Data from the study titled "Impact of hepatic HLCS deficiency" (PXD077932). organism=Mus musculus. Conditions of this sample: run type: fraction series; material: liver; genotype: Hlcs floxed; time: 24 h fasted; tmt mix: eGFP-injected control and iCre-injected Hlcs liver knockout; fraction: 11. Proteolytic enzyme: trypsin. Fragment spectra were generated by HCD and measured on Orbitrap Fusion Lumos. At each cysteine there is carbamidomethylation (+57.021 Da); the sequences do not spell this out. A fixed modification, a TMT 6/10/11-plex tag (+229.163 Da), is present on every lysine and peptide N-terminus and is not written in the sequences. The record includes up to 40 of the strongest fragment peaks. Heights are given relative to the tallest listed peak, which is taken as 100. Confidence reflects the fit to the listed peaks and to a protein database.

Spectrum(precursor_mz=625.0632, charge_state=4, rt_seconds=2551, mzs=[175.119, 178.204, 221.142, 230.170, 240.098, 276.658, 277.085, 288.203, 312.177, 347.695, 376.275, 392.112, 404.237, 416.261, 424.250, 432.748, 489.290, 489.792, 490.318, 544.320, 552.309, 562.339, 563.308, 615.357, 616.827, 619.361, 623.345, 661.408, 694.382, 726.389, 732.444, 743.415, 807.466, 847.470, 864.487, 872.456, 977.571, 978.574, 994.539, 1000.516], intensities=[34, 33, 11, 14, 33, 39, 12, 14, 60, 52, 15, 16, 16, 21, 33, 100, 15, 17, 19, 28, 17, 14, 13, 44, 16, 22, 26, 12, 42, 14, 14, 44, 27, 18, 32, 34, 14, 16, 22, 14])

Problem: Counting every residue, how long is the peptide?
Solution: It has 20 residues.

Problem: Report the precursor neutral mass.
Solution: 2496.224 Da, calculated as (m/z − 1.00728) × 4.

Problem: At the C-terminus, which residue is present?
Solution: Arginine, written R.

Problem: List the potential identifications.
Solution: GHQAALGLM(ox)EDEQEQAQQLR (high, 99%)

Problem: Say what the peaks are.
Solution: y(1) 175.119, y(2) 288.203, y(3) 416.261, y(4) 544.320, y(5) 615.357, y(6) 743.415, y(7) 872.456, y(8) 1000.516, b(2) 424.250, b(3) 552.309, b(3)++ 276.658, b(4) 623.345, b(4)++ 312.177, b(5) 694.382, b(5)++ 347.695, b(6) 807.466, b(6)++ 404.237, b(7) 864.487, b(7)++ 432.748, b(8) 977.571, b(8)++ 489.290, y(6)-NH3 726.389, M(ox)E internal 277.085, M(ox)ED internal 392.112, whole tag 230.170, b(8)++ 13C 489.792, b(8) 13C 978.574

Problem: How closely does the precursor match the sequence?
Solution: The calculated value is m/z 625.0630, and the resulting error is +0.3 ppm.